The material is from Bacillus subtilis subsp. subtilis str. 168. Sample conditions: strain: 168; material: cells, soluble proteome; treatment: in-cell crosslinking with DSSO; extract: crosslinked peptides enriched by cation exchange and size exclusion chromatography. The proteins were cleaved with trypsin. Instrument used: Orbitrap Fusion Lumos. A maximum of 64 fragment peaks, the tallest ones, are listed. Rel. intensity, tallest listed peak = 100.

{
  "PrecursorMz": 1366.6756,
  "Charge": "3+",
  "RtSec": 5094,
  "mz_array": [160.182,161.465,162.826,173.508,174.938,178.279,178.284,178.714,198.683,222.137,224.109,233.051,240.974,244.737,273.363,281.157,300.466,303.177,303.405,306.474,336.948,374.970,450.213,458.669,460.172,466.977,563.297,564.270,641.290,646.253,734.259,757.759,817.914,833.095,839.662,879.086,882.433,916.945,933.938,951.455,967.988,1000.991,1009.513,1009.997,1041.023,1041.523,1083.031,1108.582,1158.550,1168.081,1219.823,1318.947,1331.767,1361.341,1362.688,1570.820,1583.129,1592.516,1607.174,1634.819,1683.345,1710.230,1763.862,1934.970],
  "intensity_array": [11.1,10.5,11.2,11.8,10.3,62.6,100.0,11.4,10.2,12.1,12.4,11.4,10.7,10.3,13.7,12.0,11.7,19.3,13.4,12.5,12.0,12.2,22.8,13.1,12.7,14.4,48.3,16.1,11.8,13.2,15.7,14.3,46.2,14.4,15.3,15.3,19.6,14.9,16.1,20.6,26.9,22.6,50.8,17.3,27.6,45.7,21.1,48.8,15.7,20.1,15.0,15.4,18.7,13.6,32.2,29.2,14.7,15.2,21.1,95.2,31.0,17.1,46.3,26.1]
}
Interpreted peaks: y2 +QR = 303.177; y3 +M(+15.99) = 450.213; y4 +L = 563.297; y8 = 1009.513; y9 +V = 1108.582; y14 = 1634.819; y14(2+) = 817.914; y15 +E = 1763.862; y15(2+) = 882.433; y18(2+) +FGI = 1041.023; y14-CH4SO = 1570.820; b12-H2O = 1158.550; y18(2+) isotope = 1041.523
Interpretation: VALYNQNGSTAGDIELNASVFGIEPNESVVFDAILM(+15.99)QR
Match confidence: low, 60%
Other contenders: none
Measured neutral mass: 4097.005 Da